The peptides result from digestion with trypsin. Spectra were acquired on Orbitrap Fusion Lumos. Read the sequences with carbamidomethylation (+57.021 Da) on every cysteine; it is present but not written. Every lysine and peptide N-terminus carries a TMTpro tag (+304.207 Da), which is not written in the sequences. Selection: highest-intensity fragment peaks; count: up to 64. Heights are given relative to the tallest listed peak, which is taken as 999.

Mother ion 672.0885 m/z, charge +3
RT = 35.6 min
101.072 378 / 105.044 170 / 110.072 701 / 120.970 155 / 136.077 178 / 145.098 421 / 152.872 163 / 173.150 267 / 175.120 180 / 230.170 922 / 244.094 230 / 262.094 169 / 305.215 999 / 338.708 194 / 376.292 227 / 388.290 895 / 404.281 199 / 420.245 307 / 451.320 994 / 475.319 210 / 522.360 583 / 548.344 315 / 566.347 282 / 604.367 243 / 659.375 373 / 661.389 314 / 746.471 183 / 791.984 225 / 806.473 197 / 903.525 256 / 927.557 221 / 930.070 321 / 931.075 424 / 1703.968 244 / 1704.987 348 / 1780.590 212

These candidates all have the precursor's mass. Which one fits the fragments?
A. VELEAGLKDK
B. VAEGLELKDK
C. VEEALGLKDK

Pick B, VAEGLELKDK. Looking at matched b and y ions, we get 4 for A, 7 for B and 4 for C.

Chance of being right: 99%
Peaks accounted for: 305.22 [cleaved tag] | 451.32 [y1+] | 548.34 [y2-H2O+] | 661.39 [b4+] | 566.35 [y2+] | 903.53 [b6+] | 604.37 [b3+] | 376.29 [a1+] | 475.32 [b2+] | 404.28 [b1+]